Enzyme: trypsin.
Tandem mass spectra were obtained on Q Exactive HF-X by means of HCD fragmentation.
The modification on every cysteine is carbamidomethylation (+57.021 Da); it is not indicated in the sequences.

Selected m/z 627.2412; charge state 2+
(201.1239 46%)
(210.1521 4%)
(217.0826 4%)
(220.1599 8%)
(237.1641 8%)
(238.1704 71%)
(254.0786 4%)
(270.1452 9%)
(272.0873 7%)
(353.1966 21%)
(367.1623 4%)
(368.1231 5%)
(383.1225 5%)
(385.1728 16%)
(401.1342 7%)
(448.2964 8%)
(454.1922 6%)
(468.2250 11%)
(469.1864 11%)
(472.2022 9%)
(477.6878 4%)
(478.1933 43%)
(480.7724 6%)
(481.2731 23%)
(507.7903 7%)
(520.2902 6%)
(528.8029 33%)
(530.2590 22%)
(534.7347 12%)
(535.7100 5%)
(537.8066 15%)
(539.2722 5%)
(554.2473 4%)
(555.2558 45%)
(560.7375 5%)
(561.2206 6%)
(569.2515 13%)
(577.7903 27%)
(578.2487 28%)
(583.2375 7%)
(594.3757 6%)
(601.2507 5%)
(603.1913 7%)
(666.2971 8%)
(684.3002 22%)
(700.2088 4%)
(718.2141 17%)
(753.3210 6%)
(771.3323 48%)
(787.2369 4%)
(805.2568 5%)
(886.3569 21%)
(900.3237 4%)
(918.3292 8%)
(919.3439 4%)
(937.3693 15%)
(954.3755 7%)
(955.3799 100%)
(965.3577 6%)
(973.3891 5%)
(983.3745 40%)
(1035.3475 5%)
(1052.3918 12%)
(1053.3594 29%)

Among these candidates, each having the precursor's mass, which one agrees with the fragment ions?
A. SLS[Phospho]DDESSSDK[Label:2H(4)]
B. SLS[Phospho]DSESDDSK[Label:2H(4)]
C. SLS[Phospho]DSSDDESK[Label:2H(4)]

SLS[Phospho]DSESDDSK[Label:2H(4)], choice B. How many b and y ions match? 6 for A, 10 for B and 7 for C.

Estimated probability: 99%
Ion assignments: y9-H3PO4 (955.3799) | y2 (238.1704) | y7 (771.3323) | b2 (201.1239) | y5 (555.2558) | y9-H3PO4^2 (478.1933) | y9 (1053.3594) | p-H3PO4^2 (578.2487) | y6 (684.3002) | y3 (353.1966) | y8 (886.3569) | b4-H3PO4 (385.1728) | y10-H3PO4^2 (534.7347) | y4 (468.2250) | b3-H3PO4 (270.1452) | b5-H3PO4 (472.2022) | b9-H3PO4 (918.3292) | y2-H2O (220.1599) | y7-H2O (753.3210) | b3 (368.1231) | b6-H3PO4 (601.2507) | y9-H2O (1035.3475) | internal-SE (217.0826)